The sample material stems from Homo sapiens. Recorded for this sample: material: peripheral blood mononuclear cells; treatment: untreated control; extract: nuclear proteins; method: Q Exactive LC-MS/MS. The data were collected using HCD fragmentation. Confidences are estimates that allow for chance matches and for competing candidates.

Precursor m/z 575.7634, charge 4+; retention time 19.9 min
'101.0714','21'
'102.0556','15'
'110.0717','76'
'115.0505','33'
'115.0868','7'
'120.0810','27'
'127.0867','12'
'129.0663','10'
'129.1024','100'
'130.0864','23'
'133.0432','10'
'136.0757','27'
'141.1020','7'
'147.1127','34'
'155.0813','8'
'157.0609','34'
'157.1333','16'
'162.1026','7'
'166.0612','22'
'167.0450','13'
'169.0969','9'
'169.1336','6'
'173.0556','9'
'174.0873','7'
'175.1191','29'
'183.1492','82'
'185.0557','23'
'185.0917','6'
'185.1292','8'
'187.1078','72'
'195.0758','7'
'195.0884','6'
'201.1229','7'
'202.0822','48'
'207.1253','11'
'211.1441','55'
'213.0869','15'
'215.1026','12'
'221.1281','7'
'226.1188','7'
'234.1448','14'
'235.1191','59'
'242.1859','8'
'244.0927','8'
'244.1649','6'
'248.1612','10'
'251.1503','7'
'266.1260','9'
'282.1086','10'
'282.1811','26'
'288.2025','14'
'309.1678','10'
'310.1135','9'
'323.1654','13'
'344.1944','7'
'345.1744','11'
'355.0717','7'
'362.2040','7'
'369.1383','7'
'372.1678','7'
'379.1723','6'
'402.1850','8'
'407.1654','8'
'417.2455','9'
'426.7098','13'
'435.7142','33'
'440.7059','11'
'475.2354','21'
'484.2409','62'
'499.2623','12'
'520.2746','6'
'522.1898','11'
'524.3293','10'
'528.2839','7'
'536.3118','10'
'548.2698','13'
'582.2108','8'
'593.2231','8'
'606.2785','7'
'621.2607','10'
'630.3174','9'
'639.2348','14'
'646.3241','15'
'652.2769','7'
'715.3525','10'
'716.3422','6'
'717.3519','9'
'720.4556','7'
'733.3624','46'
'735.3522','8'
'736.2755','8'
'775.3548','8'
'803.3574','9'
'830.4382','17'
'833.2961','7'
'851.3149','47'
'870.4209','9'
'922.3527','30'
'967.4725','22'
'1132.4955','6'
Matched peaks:
129.1024,y1-18
110.0717,imm. H
484.2409,y8^2
202.0822,b2
733.3624,y6
147.1127,y1
435.7142,y7^2
120.0810,imm. F
282.1811,int. PLA
130.0864,y1-17
185.0557,b2-17
967.4725,y8
101.0714,imm. Q
475.2354,y8-18^2
646.3241,y5
234.1448,y2
426.7098,y7-18^2
323.1654,y8^3
499.2623,y4
345.1744,y3-17
282.1086,b3-17
715.3525,y6-18
621.2607,int. PDGHDV
870.4209,y7
803.3574,y14^2
310.1135,int. DGH
407.1654,int. PDGH
344.1944,y3-18
362.2040,y3
606.2785,int. PHSFH
372.1678,int. HSF
174.0873,a2
716.3422,y6-17
Rank 1: SNPLAPDGHDVDDPHSFHQSK [confident, 99%]
Modifications: none
Theoretical neutral mass: 2299.0254 Da
Mass error: -0.4 ppm
Intensity explained: 43%
Source protein: Protein Red (IK, Q13123)
Residues whose order the peaks leave open: S1-N2, P3-D7, G8-D13